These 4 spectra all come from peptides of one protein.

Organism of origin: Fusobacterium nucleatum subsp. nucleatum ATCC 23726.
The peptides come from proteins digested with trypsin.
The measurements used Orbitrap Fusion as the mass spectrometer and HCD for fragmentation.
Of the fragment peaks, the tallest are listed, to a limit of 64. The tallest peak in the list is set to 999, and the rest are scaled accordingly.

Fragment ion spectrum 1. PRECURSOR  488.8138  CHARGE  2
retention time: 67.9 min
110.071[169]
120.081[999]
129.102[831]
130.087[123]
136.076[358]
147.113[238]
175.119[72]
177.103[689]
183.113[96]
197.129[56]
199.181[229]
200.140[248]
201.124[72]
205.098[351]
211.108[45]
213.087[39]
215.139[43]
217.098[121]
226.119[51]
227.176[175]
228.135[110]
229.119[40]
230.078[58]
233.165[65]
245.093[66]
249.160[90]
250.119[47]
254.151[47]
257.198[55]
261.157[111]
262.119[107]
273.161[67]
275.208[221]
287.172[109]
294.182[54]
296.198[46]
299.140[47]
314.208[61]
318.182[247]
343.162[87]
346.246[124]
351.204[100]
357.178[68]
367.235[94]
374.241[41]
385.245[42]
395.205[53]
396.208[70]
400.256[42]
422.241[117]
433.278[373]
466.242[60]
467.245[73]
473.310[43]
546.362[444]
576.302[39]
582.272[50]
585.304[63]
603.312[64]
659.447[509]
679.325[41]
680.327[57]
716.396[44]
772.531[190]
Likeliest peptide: GFILISAKK
Match confidence: confident, 99%
Interpreted peaks:
120.081 → imm(F)
129.102 → y1-H2O
130.087 → y1-NH3
147.113 → y1
177.103 → a2
183.113 → int(IS-H2O)
199.181 → int(IL-CO)
200.140 → int(AK)
201.124 → int(IS)
205.098 → b2
227.176 → int(IL)
257.198 → y2-H2O
275.208 → y2
287.172 → int(SAK)
296.198 → int(LIS-H2O)
314.208 → int(LIS)
318.182 → b3
346.246 → y3
385.245 → int(LISA)
400.256 → int(ISAK)
433.278 → y4
546.362 → y5
659.447 → y6
772.531 → y7

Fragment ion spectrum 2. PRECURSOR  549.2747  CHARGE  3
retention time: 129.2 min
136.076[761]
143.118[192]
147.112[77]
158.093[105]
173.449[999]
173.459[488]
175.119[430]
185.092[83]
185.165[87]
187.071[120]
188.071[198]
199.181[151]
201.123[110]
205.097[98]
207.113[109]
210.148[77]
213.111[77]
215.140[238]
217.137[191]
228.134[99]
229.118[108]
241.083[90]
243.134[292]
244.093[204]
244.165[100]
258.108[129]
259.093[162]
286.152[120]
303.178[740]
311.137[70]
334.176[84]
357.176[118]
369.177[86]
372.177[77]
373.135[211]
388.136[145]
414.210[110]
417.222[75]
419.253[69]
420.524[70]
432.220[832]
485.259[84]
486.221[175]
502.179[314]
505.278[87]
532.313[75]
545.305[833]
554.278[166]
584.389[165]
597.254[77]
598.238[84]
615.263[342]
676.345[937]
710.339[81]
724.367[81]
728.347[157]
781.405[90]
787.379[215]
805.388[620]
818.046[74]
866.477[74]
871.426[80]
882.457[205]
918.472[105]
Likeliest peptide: INEEEILEMLEGAR
Match confidence: confident, 99%
Interpreted peaks:
158.093 → y1-NH3
175.119 → y1
187.071 → int(EG)
215.140 → int(EI-CO)
228.134 → b2
241.083 → int(EE-H2O)
243.134 → int(EI)
244.093 → int(NE)
258.108 → int(EGA)
259.093 → int(EE)
286.152 → y3-NH3
303.178 → y3
357.176 → b3
372.177 → int(EEI)
373.135 → int(NEE)
388.136 → int(EEE)
414.210 → y4-H2O
432.220 → y4
485.259 → int(EEIL)
486.221 → b4
502.179 → int(NEEE)
545.305 → y5
597.254 → b5-H2O
598.238 → b5-NH3
615.263 → b5
676.345 → y6
710.339 → b6-H2O
728.347 → b6
787.379 → y7-H2O
805.388 → y7
918.472 → y8

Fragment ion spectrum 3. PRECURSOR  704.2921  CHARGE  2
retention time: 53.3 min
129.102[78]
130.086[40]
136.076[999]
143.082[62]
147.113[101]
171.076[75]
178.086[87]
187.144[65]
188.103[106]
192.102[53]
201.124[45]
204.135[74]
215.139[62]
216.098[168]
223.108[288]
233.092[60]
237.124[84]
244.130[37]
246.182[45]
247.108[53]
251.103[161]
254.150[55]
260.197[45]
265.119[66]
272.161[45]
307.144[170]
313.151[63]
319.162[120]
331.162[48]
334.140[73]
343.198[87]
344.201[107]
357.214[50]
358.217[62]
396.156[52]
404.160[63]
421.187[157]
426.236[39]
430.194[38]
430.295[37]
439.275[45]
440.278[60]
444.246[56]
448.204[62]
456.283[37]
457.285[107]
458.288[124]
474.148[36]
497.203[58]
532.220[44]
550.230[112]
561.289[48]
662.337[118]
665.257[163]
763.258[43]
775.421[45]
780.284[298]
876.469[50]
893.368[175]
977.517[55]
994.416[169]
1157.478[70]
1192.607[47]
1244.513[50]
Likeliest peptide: YSYTIDDENC[+57.0215]K
Match confidence: confident, 99%
Interpreted peaks:
129.102 → y1-H2O
130.086 → y1-NH3
136.076 → imm(Y)
147.113 → y1
187.144 → int(TI-CO)
215.139 → int(TI)
223.108 → a2
233.092 → b2-H2O
237.124 → int(YT-CO)
247.108 → int(YT-H2O)
251.103 → b2
265.119 → int(YT)
307.144 → y2
396.156 → b3-H2O
404.160 → y3-NH3
421.187 → y3
474.148 → int(DDEN)
497.203 → b4-H2O
532.220 → y4-H2O
550.230 → y4
665.257 → y5
763.258 → y6-NH3
780.284 → y6
893.368 → y7
994.416 → y8
1157.478 → y9
1244.513 → y10

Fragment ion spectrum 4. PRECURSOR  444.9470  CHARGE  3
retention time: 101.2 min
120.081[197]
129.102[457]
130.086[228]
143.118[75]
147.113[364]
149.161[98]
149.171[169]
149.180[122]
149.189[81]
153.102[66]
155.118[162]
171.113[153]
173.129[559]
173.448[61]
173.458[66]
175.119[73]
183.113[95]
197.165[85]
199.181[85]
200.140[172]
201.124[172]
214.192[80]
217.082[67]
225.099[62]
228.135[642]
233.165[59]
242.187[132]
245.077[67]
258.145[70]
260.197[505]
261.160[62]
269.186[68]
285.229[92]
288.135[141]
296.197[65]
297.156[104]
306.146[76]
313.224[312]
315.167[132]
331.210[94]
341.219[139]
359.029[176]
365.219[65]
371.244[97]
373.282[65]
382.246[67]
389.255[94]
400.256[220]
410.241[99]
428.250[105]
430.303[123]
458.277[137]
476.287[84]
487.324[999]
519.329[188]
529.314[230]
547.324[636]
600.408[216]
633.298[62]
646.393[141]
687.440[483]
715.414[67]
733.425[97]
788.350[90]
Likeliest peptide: KLFSAVSLGGLLK
Match confidence: confident, 99%
Interpreted peaks:
120.081 → imm(F)
129.102 → y1-H2O
130.086 → y1-NH3
143.118 → int(AV-CO)
147.113 → y1
171.113 → int(AV)
173.129 → int(SL-CO)
183.113 → int(SL-H2O)
201.124 → int(SL)
214.192 → a2
228.135 → int(LGG)
233.165 → int(LF-CO)
242.187 → b2
258.145 → int(SAV)
260.197 → y2
261.160 → int(LF)
288.135 → int(FSA-H2O)
306.146 → int(FSA)
315.167 → int(SLGG)
341.219 → int(LGGL)
371.244 → b3-H2O
373.282 → y3
389.255 → b3
430.303 → y4
458.277 → b4-H2O
476.287 → b4
487.324 → y5
519.329 → a5
529.314 → b5-H2O
547.324 → b5
600.408 → y6
646.393 → b6
687.440 → y7
715.414 → b7-H2O
733.425 → b7

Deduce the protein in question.
Nitroreductase family protein (HMPREF0397_0979, D5RCP4).

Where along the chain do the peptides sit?
INEEEILEMLEGAR (20-33), YSYTIDDENCK (46-56), KLFSAVSLGGLLK (57-69), GFILISAKK (82-90).

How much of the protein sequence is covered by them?
The coverage comes to 47 of 192 residues, or 24%.